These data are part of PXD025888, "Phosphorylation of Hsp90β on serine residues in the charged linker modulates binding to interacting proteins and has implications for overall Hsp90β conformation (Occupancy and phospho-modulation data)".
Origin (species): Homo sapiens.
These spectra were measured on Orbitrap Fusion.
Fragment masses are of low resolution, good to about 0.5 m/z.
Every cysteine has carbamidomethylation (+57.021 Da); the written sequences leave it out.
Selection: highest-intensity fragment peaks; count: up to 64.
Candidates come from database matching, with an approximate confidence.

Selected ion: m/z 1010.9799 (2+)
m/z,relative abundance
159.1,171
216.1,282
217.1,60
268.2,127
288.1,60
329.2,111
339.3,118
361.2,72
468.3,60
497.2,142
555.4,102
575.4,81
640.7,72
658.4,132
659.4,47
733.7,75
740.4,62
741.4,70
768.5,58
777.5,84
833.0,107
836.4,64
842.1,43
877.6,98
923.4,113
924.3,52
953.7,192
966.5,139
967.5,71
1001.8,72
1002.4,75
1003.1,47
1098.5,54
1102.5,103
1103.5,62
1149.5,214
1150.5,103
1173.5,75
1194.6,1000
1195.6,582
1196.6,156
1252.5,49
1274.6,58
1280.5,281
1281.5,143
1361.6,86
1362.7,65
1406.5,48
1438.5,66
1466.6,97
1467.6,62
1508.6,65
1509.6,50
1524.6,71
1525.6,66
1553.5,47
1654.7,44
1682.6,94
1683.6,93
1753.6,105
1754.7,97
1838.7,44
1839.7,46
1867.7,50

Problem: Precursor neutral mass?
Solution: (m/z − 1.00728) × 2 = 2019.945 Da.

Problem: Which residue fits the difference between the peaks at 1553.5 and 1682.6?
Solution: Observed difference: 129.1. Matching residue: glutamate (E). Residue mass: 129.0.

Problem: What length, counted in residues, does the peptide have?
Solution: It has 18 residues.

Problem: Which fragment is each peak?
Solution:
y2 +IK(+8): 268.2
y3 +A: 339.3
y4 +E: 468.3
y5 +S: 555.4
y6 +W: 741.4
y9 +PEM: 1098.5
y14: 1524.6
y17++ +NTR(+10): 953.7
b4: 497.2
b8: 836.4
b9 +S: 923.4
b11 +PE: 1149.5
b11++: 575.4
b12 +M: 1280.5
b13 +W: 1466.6
b14 +S: 1553.5
b14++: 777.5
b15 +E: 1682.6
b16 +A: 1753.6
b16++: 877.6
b15-H2O++: 833.0
a12: 1252.5
a13: 1438.5
a15: 1654.7
immonium W: 159.1
b9 13C: 924.3
b11 13C: 1150.5
b12 13C: 1281.5
b13 13C: 1467.6
b15 13C: 1683.6
b16 13C: 1754.7

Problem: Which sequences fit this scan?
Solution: DNTR(+10)PGANSPEMWSEAIK(+8) (prob. 0.99)